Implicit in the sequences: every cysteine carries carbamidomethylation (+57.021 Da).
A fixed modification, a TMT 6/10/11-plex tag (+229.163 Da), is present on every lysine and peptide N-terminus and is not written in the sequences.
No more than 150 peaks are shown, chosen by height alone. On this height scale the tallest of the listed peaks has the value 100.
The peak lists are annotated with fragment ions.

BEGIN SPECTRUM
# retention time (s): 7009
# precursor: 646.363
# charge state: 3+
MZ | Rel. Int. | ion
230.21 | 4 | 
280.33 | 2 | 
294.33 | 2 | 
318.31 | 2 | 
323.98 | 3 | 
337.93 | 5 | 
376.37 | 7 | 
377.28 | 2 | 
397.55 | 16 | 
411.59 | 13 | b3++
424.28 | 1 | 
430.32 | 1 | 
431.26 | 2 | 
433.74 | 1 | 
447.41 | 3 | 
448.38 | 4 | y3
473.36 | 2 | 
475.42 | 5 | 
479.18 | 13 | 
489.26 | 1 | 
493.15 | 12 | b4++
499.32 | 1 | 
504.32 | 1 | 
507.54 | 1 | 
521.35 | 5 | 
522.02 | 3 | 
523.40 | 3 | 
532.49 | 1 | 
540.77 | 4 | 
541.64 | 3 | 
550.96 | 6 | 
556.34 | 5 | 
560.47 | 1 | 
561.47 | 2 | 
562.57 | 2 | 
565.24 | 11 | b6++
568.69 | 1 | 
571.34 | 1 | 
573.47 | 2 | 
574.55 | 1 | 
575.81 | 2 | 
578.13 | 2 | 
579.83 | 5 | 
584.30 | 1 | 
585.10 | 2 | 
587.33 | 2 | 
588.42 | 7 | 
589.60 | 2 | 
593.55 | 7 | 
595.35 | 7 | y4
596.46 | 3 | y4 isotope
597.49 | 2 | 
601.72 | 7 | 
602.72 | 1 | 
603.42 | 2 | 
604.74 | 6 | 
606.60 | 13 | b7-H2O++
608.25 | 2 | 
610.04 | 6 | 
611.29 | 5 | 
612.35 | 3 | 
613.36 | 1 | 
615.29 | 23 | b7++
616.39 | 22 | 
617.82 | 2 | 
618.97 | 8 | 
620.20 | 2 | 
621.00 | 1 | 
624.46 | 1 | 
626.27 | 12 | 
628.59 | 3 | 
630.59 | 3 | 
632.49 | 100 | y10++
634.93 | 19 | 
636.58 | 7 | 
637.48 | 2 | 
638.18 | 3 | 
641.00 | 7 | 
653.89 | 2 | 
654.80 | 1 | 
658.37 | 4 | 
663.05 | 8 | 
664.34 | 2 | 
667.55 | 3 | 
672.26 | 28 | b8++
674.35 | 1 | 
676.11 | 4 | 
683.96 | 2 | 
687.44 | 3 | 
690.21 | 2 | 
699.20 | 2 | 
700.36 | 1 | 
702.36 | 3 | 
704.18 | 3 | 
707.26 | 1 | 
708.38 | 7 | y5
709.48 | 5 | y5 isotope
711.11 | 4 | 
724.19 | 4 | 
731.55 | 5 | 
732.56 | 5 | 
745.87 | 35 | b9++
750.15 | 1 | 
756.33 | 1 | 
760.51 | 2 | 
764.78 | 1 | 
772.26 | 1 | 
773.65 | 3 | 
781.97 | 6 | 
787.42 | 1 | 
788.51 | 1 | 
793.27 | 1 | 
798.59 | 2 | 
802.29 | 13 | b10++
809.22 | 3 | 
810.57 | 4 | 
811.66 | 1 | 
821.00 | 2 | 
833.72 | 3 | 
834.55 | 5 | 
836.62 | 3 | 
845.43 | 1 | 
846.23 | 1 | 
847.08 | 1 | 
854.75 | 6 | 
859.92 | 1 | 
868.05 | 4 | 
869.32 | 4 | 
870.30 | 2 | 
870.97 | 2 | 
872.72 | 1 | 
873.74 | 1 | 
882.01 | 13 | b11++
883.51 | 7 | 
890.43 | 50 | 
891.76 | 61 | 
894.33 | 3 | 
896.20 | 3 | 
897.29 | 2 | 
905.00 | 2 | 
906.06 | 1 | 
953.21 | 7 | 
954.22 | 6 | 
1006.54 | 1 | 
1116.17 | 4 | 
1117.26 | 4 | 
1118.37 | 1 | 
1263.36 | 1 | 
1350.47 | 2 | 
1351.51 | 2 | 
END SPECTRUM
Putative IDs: {"KSFYGSTLFLCR": "secure, 99%"}
Elemental formula: C84[13C]8H143N19[15N]2O22S
Explained intensity: 34%
Bonds covered: 9 of 11
Protein: Fatty acid synthase (FASN, P49327)
Species: Homo sapiens
Residues whose order the peaks leave open: K1-S2, G5-S6

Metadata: The biological source of the sample is Homo sapiens. Conditions of this sample: run type: fraction series; material: hiPSC-derived pancreatic endocrine cells and adult pancreatic islets (mixed in TMT pool); extract: basic pH reversed-phase peptide fraction. Protease used: trypsin. Instrument = Orbitrap Fusion; fragmentation = CID. Fragment tolerance: 0.5 m/z.